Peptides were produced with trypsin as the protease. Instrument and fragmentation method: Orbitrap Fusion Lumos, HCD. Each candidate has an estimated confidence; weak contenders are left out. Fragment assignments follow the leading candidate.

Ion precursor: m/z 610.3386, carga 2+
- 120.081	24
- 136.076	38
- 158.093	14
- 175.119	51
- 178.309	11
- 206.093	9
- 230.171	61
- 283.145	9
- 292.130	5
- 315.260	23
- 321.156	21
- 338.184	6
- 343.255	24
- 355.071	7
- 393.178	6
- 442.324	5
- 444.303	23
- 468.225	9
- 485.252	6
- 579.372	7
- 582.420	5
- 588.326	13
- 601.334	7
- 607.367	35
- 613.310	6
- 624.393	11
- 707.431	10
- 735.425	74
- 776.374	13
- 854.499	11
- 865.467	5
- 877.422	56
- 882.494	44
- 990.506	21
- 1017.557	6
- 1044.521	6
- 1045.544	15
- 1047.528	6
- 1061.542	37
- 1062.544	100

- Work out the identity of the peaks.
  120.081 Imm-F; 136.076 Imm-Y; 158.093 y(1)-NH3; 175.119 y(1); 230.171 cleaved tag; 292.130 internal YQ; 315.260 a(1); 321.156 y(2)-NH3; 338.184 y(2); 343.255 b(1); 393.178 internal TYQ; 444.303 b(2); 468.225 y(3)-NH3; 485.252 y(3); 579.372 a(3); 601.334 precursor-H2O(2+); 607.367 b(3); 613.310 y(4); 707.431 a(4); 735.425 b(4); 776.374 y(5); 854.499 a(5); 865.467 b(5)-NH3; 877.422 y(6); 882.494 b(5)

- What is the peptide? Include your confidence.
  {"[TMT6plex]-ITYQFYR": "99%"}